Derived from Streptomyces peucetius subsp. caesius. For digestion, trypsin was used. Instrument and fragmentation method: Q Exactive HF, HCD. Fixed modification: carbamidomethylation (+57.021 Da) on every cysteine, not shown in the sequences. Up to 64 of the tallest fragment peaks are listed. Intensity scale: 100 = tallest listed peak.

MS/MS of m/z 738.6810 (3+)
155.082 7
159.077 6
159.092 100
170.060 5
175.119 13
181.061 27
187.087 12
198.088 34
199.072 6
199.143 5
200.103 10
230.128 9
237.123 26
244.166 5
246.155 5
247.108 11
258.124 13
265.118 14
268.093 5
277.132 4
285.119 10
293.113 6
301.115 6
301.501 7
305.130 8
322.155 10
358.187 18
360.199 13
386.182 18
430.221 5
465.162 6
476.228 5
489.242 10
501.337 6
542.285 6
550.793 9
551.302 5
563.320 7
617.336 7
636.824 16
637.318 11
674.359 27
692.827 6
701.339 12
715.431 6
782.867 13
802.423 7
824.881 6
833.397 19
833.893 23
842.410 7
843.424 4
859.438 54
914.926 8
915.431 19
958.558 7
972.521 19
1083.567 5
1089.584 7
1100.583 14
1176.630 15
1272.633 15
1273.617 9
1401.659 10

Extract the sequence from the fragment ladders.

At charge 3+, a precursor m/z of 738.6810 gives a neutral mass of 2213.021 Da.

The y ions, taken from the C-terminus, build up from water plus a proton (19.018):
y1 175.119: +156.101 = R
y2 246.155: +71.036 = A
y3 360.199: +114.044 = N
y4 489.242: +129.043 = E
y5 617.336: +128.094 = K
y6 674.359: +57.023 = G
y7 802.423: +128.064 = Q
y8 859.438: +57.015 = G
y9 972.521: +113.083 = L/I
y10 1100.583: +128.062 = Q
y12 1272.633: +172.050 = perhaps D + G (order unknown)
y13 1401.659: +129.026 = E
From the last y ion to the whole peptide (MH+): 812.37 = unidentified residues

Reading the b ions from the N-terminus, with a proton (1.007) as the start:
b(n) 200.103: +199.096 = perhaps A + Q (order unknown)
b(n) 386.182: +186.079 = W

From b 386.182, y 1401.659 and the neutral mass: 427.19 = unidentified residues

The steps fix {199.096}W{427.19}E{172.050}QLGQGKENAR, where a mass stands for residues that they leave open. L is written for L/I.

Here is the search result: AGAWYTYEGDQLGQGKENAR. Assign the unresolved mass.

199.096 = AGA (calculated 199.096)
427.19 = YTY (calculated 427.174)
172.050 = GD (calculated 172.048)
Its calculated mass is 2213.014 Da, and the precursor gives 2213.021.

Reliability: firm
Explained peaks: 159.09 W immonium, 859.44 y8, 674.36 y6, 237.12 int(YT-CO), 833.89 y15++ isotope, 972.52 y9, 833.40 y15++, 358.19 a4, 386.18 b4, 636.82 y12++, 1272.63 y12, 1100.58 y10, 265.12 int(YT), 175.12 y1, 258.12 int(AW), 782.87 y14++, 360.20 y3, 701.34 y13++, 247.11 int(YT-H2O), 489.24 y4, 1401.66 y13, 200.10 b3, 230.13 int(AW-CO), 550.79 y10++, 914.93 y16++, 802.42 y7, 842.41 y8-NH3, 617.34 y5, 293.11 int(YE), 542.29 y10-NH3++, 692.83 y13-NH3++, 824.88 y15-NH3++, 465.16 int(YEGD), 301.12 int(GDQ), 246.16 y2, 1083.57 y10-NH3, 430.22 y8++